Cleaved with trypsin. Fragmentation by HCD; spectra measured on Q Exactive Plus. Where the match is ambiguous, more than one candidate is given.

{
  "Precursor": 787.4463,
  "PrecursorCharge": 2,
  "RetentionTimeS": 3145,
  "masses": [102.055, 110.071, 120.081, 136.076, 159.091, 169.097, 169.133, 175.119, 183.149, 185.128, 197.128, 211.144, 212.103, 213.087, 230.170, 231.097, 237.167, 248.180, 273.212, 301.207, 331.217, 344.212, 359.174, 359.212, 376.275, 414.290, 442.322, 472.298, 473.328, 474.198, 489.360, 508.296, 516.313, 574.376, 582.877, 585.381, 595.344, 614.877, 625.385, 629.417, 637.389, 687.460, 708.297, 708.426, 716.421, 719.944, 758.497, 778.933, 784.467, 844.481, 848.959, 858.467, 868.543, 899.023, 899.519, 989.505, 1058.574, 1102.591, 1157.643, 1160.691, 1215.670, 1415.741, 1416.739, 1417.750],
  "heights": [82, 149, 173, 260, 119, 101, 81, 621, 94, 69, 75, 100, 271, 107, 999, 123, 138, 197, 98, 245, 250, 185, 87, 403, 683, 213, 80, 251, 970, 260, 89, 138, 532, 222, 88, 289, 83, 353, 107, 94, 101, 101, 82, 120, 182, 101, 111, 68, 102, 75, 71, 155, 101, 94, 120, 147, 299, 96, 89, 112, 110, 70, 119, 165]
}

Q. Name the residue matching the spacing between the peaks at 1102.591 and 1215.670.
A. A residue mass of 113.084, that of leucine or isoleucine (L/I), matches the observed gap of 113.079.

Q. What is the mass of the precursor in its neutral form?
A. The value is 1572.878 Da, the product of (m/z − 1.00728) and 2.

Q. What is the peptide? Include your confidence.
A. [+229.1629]-ELLMAGVDVLER
Est. probability: 99%

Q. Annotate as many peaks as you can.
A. 102.055 immonium E, 175.119 y1, 230.170 intact tag, 331.217 a1, 359.174 int MAGV, 359.212 b1, 472.298 b2, 516.313 y4, 585.381 b3, 716.421 b4, 778.933 parent-NH3(2+), 844.481 b6, 858.467 y8, 989.505 y9, 1058.574 b8, 1102.591 y10, 1157.643 b9, 1215.670 y11
Likely also present: [+229.1629]-NPALVM[+15.9949]K[+229.1629]PIETQTETEVPNFDYAIALTPK[+229.1629]/5 at m/z 787.64, with 376.275 y1, 473.328 y2, 574.376 y3, 625.385 b4, 687.460 y4, 758.497 y5